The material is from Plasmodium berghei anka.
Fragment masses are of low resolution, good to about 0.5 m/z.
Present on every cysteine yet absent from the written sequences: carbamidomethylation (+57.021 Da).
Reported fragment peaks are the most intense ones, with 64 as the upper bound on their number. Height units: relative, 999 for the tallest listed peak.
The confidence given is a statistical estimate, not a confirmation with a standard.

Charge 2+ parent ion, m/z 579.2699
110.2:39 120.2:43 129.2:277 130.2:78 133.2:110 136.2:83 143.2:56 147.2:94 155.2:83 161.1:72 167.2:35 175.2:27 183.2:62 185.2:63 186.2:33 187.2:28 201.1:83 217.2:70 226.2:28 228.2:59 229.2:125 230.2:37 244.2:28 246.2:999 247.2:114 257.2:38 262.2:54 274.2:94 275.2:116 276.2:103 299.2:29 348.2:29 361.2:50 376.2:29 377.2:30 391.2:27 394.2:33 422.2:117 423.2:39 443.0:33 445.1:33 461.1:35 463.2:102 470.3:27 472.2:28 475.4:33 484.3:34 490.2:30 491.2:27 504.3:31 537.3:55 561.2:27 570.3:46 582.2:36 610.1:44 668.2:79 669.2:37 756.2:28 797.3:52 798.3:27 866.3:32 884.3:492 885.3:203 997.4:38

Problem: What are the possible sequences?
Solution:
  CISEMDFKK (prob. 99%)

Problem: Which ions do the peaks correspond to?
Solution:
133.2  a1
147.2  y1
246.2  a2
274.2  b2
275.2  y2
361.2  b3
422.2  y3
423.2  y3 iso1
472.2  b4-H2O
490.2  b4
537.3  y4
668.2  y5
669.2  y5 iso1
797.3  y6
798.3  y6 iso1
884.3  y7
885.3  y7 iso1
997.4  y8